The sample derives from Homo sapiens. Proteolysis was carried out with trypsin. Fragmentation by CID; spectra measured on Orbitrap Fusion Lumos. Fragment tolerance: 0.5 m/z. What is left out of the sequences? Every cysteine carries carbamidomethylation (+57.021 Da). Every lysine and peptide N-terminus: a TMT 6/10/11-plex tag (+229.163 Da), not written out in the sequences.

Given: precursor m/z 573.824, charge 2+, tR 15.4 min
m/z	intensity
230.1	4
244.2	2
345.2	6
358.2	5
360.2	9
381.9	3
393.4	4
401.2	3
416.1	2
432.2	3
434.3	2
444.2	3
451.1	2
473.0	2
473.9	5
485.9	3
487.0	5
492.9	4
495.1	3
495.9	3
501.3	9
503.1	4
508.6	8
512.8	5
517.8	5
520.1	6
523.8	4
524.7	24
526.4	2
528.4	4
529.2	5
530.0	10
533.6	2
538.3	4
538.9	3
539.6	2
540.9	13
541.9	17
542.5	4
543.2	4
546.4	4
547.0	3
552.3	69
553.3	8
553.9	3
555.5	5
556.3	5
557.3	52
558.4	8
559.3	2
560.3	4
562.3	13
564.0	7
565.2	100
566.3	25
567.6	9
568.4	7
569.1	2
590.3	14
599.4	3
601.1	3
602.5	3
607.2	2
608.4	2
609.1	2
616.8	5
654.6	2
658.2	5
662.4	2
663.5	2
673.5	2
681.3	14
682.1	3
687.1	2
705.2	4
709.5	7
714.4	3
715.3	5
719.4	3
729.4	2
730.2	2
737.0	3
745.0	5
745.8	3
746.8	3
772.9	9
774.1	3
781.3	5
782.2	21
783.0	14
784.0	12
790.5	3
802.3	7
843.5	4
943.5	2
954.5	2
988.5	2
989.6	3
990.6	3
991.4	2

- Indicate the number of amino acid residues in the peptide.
  Its length is 10 residues.

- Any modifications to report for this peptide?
  No, none.

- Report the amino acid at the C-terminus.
  That is arginine (R).

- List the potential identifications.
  {"TTGQAGGGLR": 0.90}

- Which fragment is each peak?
  565.2,parent-H2O++
530.0,y6
802.3,b7
345.2,y3
715.3,y8
599.4,b4-H2O
432.2,b2
954.5,b9-H2O

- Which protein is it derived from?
  ATP-dependent DNA helicase Q4 (RECQL4, O94761), residues 51 to 60.

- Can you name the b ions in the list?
  b2 and b7.

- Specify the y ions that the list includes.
  y3, y6 and y8.

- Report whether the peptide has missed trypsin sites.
  No.